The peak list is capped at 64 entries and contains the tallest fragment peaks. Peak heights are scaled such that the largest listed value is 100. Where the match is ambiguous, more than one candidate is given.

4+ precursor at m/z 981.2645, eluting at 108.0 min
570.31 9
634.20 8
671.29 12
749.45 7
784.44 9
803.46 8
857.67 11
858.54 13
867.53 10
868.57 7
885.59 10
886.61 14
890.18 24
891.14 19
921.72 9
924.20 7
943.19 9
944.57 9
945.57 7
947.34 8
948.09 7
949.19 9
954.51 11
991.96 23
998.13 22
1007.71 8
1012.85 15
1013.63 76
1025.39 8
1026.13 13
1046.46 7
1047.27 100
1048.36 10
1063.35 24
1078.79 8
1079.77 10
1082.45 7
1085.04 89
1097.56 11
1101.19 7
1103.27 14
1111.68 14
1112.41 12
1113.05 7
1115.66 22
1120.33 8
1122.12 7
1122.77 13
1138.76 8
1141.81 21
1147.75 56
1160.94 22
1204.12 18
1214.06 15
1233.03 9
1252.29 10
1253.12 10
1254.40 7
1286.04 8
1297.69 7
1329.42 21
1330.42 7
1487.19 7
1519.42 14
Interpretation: APDC(cam)GGILTPLGLSYLAEVSKPHAEVVLRQDLM(ox)AQR isolated at M+1 50%; or APDC(cam)GGILTPLGLSYLAEVSKPHAEVVLRQ(deam)DLM(ox)AQR 20%; or something else 30%
The extra dalton could be deamidation or an isotope peak.
Neutral mass: 3921.029 Da (M+1 peak)
Peak identities (best match):
| m/z | ion |
|---|---|
| 634.20 | y5 |
| 671.29 | b7 |
| 749.45 | y6 |
| 784.44 | b8 |
| 885.59 | b9 |
| 890.18 | y15++ |
| 954.51 | a10 or y16++ |
| 1047.27 | y18++ |
| 1111.68 | y19++ or b22-H2O++ |
| 1122.12 | y30+++ |
| 1204.12 | y21++ |

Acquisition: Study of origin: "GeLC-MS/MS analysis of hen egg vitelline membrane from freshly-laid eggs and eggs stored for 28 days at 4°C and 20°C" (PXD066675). Biological source: Gallus gallus. Recorded for this sample: strain: Lohmann Tradition laying hens; material: egg vitelline membrane; time: 28 days storage; treatment: storage at 20 °C. Protease: trypsin. Instrument of acquisition: LTQ Orbitrap Velos. Low-resolution MS/MS; allow 0.5 m/z on fragment masses.